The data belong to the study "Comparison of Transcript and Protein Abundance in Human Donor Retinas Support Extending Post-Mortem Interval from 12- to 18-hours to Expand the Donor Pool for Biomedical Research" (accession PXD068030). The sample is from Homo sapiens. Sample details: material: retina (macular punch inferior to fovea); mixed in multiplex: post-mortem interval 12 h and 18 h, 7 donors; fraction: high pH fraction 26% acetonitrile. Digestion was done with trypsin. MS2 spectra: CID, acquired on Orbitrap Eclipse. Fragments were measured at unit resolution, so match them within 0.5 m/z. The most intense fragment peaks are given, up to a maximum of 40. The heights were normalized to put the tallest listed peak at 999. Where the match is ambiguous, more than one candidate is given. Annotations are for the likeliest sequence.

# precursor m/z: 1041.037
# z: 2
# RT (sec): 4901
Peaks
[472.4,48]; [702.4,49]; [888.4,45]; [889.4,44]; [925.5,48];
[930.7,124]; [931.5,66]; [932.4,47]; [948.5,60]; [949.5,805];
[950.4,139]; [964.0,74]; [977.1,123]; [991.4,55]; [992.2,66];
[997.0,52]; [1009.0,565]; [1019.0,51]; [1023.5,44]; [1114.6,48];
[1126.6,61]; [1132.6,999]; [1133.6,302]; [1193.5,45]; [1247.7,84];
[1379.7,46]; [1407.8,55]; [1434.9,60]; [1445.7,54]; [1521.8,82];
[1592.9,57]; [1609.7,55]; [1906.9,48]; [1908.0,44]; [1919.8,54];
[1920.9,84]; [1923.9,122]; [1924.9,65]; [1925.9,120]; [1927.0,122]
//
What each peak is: y10 = 1132.6, b6 = 949.5, y10 M+1 = 1133.6, b6 M+1 = 950.4, y11 = 1247.7, y13 = 1521.8, y12 = 1407.8, b12 = 1609.7, y6 = 702.4, y10-H2O = 1114.6, b15 = 1906.9, y4 = 472.4, b10 = 1379.7, b8 = 1193.5, b15 M+1 = 1908.0
Ranking: {"[TMTpro]-PSANC[Carbamidomethyl]DPFSVTEALIR": "99%"}
Modifications: a TMTpro tag on the N-terminus and carbamidomethylation on C5; Molecular formula: C84[13C]7H146N22[15N]2O29S; Theoretical neutral mass: 2080.0584 Da; Share of listed intensity explained: 56%; Backbone bonds with an ion: 8 of 15; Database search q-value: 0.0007; Protein: Glutamine synthetase (GLUL, P15104); Protein positions: 342-357; Organism: Homo sapiens; Neutral mass: 2080.059 Da; Residues whose order the peaks leave open: P1-A3, P7-F8, S9-V10, T11-E12, A13-I15